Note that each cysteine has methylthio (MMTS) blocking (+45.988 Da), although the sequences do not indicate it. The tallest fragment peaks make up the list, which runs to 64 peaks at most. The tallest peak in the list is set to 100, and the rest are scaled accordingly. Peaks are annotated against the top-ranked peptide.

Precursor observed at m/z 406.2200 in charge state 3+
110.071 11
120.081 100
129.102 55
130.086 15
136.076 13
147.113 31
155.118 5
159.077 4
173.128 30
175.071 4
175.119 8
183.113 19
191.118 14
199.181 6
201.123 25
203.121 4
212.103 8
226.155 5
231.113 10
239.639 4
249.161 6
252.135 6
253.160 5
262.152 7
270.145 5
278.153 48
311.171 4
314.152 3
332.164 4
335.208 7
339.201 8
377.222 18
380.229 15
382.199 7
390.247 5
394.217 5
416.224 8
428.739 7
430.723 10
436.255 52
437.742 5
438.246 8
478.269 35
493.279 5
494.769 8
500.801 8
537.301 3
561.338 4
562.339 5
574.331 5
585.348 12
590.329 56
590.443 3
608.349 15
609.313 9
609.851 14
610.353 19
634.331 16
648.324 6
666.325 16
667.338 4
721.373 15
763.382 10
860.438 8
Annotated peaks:
| m/z | ion |
|---|---|
| 129.10 | y1-H2O |
| 130.09 | y1-NH3 |
| 147.11 | y1 |
| 201.12 | a2 |
| 226.16 | int KP |
| 239.64 | y4(2+) |
| 252.14 | int PPG |
| 278.15 | y2 |
| 314.15 | int MTV-H2O |
| 332.16 | int MTV |
| 339.20 | b3-H2O |
| 377.22 | y3 |
| 380.23 | int KPPG |
| 382.20 | y7(2+) |
| 430.72 | y8(2+) |
| 436.26 | b4-H2O |
| 478.27 | y4 |
| 494.77 | y9(2+) |
| 590.33 | b6-H2O |
| 608.35 | b6 |
| 609.31 | y5 |
| 648.32 | y6-H2O |
| 666.33 | y6 |
| 721.37 | b7-H2O |
| 763.38 | y7 |
| 860.44 | y8 |
Top candidate: EVKPPGMTVMK
Confidence: very strong, 99%
Alternative assignments: none in contention
Monoisotopic mass: 1215.6356 Da; Matched intensity: 55%; Protein: Phytanoyl-CoA dioxygenase, peroxisomal (Phyh, P57093); Neutral mass: 1215.638 Da; Order taken from the database: E1-V2

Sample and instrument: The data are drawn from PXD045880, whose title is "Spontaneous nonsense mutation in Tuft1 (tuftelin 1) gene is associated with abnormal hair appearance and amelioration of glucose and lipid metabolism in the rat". The specimen is from Rattus norvegicus. The study asks how a spontaneous nonsense mutation in the Tuft1 gene, found in the BXH6 recombinant inbred rat strain, affects glucose and lipid metabolism. Liver proteomes of four wild-type and four Tuft1 mutant BXH6 rats were compared by label-free DDA proteomics. Sample details: strain: BXH6 recombinant inbred; material: liver; genotype: Tuft1 nonsense mutant. The digest was prepared with trypsin. The instrument was Orbitrap Exploris 480, and the fragmentation method was HCD.